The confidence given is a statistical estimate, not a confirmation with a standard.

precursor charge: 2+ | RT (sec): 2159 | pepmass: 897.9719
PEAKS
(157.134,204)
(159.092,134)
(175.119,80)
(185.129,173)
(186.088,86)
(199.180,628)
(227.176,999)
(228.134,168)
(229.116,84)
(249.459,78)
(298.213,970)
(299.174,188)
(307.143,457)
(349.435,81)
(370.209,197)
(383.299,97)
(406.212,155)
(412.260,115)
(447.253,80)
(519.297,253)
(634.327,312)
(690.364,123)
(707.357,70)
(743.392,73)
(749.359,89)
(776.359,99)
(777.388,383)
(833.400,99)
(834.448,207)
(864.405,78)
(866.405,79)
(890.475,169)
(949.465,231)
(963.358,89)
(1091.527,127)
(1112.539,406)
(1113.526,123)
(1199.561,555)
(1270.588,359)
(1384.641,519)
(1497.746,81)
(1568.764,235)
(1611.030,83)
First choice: ILALNASYDSIDLVC[+57.0215]K, firm
Bond coverage: 12 of 15 | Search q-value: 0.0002 | Measured neutral mass: 1793.929 Da | Stretches of unproven order: S10-I11, C15-K16
Assigned peaks:
- 157.134: internal LA-CO
- 185.129: internal LA
- 186.088: internal NA
- 199.180: a2
- 227.176: b2
- 228.134: internal LN
- 298.213: b3
- 307.143: y2
- 370.209: internal ALNA
- 406.212: y3
- 519.297: y4
- 634.327: y5
- 749.359: y13 2+
- 834.448: y7
- 949.465: y8
- 1112.539: y9
- 1199.561: y10
- 1270.588: y11
- 1384.641: y12
- 1568.764: y14

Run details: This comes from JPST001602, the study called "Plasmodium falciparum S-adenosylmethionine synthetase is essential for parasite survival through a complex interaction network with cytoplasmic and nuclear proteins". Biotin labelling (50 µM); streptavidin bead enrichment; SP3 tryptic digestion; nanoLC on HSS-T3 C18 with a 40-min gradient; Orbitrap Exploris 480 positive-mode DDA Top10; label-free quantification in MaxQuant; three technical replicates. Sample details: organism: Plasmodium falciparum; strain: NF54; extract: streptavidin pull-down of biotinylated proteins; method: nanoLC-MS/MS Orbitrap Exploris 480 DDA positive mode. Enzyme used for proteolysis: trypsin. Fragmentation method: HCD.